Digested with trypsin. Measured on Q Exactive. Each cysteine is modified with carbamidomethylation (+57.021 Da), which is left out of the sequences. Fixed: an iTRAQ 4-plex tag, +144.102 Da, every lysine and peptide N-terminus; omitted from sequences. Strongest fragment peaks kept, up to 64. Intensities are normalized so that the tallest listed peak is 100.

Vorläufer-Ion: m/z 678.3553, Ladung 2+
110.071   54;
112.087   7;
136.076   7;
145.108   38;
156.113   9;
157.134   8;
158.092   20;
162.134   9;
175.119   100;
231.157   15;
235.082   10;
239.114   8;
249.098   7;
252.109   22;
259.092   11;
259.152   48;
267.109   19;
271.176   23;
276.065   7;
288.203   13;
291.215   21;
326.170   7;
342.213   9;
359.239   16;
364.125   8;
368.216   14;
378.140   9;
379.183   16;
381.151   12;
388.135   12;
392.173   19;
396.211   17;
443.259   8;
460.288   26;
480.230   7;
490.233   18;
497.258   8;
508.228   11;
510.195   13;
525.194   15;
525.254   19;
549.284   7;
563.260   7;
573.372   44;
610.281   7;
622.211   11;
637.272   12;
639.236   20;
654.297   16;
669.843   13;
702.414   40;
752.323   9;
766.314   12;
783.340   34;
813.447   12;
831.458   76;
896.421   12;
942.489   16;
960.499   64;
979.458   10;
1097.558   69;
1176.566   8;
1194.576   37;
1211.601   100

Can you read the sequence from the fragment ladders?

Charge 2+ and m/z 678.3553 put the neutral mass of the precursor at 1354.696 Da.

y ladder, starting at 19.018 for water plus a proton, read from the C-terminus:
y1 175.119: +156.101 = R
y2 288.203: +113.084 = L/I
y3 359.239: +71.036 = A
y4 460.288: +101.049 = T
y5 573.372: +113.084 = L/I
y6 702.414: +129.042 = E
y7 831.458: +129.044 = E
y8 960.499: +129.041 = E
y9 1097.558: +137.059 = H
Gap between the last y ion and the whole peptide (MH+): 258.15 = N with the terminal +144.10

We read the b series from the N-terminus, starting from a proton (1.007):
b1 259.152: +258.145 = N with the terminal +144.10
b2 396.211: +137.059 = H
b3 525.254: +129.043 = E
b4 654.297: +129.043 = E
b5 783.340: +129.043 = E
b6 896.421: +113.081 = L/I

The assignment is NHEEEITALR, and calculation gives its mass as 1354.696 Da. The masses do not tell L from I, so that choice is not read from the ladders.

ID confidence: 0.99
Labelled peaks: 110.07 = imm(H) | 112.09 = imm(R-NH3) | 145.11 = intact tag | 158.09 = y(1)-NH3 | 175.12 = y(1) | 231.16 = a(1) | 239.11 = internal HE-CO | 249.10 = internal HE-H2O | 259.09 = internal EE | 259.15 = b(1) | 267.11 = internal HE | 271.18 = y(2)-NH3 | 288.20 = y(2) | 342.21 = y(3)-NH3 | 359.24 = y(3) | 368.22 = a(2) | 379.18 = b(2)-NH3 | 388.14 = internal EEE | 392.17 = b(5)++ | 396.21 = b(2) | 443.26 = y(4)-NH3 | 460.29 = y(4) | 490.23 = b(7)-H2O++ | 497.26 = a(3) | 508.23 = b(3)-NH3 | 525.19 = internal HEEE | 525.25 = b(3) | 549.28 = y(9)++ | 573.37 = y(5) | 637.27 = b(4)-NH3 | 654.30 = b(4) | 669.84 = p-NH3++ | 702.41 = y(6) | 766.31 = b(5)-NH3 | 783.34 = b(5) | 813.45 = y(7)-H2O | 831.46 = y(7) | 896.42 = b(6) | 942.49 = y(8)-H2O | 960.50 = y(8) | 979.46 = b(7)-H2O | 1097.56 = y(9)